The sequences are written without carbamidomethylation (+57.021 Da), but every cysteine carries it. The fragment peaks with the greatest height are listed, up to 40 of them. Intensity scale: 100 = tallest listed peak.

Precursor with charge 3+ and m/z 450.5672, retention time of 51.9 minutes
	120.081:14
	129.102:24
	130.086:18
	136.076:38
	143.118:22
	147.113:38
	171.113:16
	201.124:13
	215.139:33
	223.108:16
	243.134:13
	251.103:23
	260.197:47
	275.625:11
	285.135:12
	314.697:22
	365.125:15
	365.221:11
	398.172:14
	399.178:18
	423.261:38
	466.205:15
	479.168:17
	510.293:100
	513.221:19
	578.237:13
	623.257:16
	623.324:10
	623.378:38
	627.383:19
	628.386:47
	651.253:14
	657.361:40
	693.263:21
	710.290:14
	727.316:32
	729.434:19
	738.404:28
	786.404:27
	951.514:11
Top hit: NFHNVDISYLK
Est. probability: 99%
Theoretical neutral mass: 1348.6776 Da; Error: +1.6 ppm; Intensity explained: 58%; Cleavages seen: 8 of 10; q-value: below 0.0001; Taxon: Cricetulus griseus; Observed mass: 1348.680 Da; Order not shown by the fragments: N1-H3
Assignments: y1 (147.113), y2 (260.197), y3 (423.261), y4 (510.293), y5 (623.378), y6 (738.404), y8 (951.514), b3 (399.178), b4 (513.221), b6 (727.316), y1-H2O (129.102), y1-NH3 (130.086), b6-NH3 (710.290), internal-IS (201.124), internal-SY-CO (223.108), internal-SY (251.103), internal-FH (285.135), internal-HNVD (466.205), imm(F) (120.081), imm(Y) (136.076)

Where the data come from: The sample was prepared from Cricetulus griseus. Experimental condition: strain: CHO-K1GS (non-antibody producing); material: cell pellet; medium: CD FortiCHO with 4 mM L-glutamine; treatment: cycloheximide before harvest; dose: 100 µg/ml for 5 min; time: 96 h (exponential phase). Peptides were generated by digestion with trypsin. For these measurements the instrument was Orbitrap Eclipse and fragmentation was done by HCD.